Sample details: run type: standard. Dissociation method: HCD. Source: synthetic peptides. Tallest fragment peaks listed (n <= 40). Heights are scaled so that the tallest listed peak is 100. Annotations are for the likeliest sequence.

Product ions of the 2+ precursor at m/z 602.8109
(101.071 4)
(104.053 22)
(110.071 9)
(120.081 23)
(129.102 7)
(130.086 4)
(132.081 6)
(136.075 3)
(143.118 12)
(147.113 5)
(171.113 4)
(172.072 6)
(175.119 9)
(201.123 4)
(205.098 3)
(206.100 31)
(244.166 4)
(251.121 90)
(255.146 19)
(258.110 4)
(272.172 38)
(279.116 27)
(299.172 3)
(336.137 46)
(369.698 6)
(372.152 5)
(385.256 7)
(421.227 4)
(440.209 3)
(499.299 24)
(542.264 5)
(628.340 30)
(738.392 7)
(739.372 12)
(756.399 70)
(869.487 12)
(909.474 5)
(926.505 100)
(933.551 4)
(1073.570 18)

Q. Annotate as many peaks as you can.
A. Q immonium 101.071; M immonium 104.053; F immonium 120.081; int(GI-CO) 143.118; int(GI) 171.113; y1 175.119; int(FG) 205.098; a2 251.121; y2-NH3 255.146; int(QE) 258.110; y2 272.172; b2 279.116; int(GIQ) 299.172; b3 336.137; y6-H2O++ 369.698; int(QEN) 372.152; y3 385.256; y4 499.299; y5 628.340; y6-H2O 738.392; y6-NH3 739.372; y6 756.399; y7 869.487; y8-NH3 909.474; y8 926.505; y9 1073.570

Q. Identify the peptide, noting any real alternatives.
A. MFGIQENIPR (0.99)

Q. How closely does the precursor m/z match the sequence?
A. The computed m/z is 602.8108; the error is therefore +0.2 ppm.

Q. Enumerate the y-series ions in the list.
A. y1, y2, y3, y4, y5, y6, y7, y8 and y9.

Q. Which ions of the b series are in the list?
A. b2 and b3.

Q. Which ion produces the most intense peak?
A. That peak, m/z 926.505, is y8: the last 8 residues (GIQENIPR), charge 1+.